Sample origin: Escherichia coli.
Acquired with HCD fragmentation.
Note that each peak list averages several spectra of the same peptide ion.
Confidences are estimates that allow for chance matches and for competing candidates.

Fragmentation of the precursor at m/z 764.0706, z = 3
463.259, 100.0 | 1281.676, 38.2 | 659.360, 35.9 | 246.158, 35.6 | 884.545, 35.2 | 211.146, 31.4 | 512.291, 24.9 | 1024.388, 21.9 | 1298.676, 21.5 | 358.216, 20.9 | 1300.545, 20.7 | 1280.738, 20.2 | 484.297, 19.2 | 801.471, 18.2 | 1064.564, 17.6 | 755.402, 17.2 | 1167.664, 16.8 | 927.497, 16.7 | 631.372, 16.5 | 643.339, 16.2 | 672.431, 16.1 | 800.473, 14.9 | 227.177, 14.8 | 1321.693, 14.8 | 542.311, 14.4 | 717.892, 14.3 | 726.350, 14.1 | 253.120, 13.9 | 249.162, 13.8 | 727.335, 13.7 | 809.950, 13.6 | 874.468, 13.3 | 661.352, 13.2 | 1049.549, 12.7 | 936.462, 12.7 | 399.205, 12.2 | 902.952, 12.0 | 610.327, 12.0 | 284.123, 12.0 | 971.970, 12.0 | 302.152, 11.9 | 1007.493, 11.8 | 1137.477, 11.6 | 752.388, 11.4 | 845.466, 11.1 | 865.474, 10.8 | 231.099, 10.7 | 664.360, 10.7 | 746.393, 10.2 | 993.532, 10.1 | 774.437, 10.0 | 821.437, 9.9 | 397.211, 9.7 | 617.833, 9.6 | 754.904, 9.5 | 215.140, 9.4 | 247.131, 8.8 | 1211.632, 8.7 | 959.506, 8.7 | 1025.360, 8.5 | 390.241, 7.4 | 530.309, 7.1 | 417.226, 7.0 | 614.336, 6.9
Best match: GAGALAC(cam)AALLSGKLDQYIQNR, probability 90%
Molecular formula: C98H164N30O31S; Calculated monoisotopic mass: 2289.1899 Da; Explained intensity: 15%; Bonds covered: 11 of 21; Protein match: L-threonine dehydratase catabolic TdcB (tdcB, P0AGF6); Taxon: Escherichia coli
Matched peaks:
y3	417.226
y4	530.309
y6	821.437
y7	936.462
y8	1049.549
y10++	617.833
y11	1321.693
y11++	661.352
y12++	717.892
y13++	774.437
y14++	809.950
y15++	845.466
y4-H2O	512.291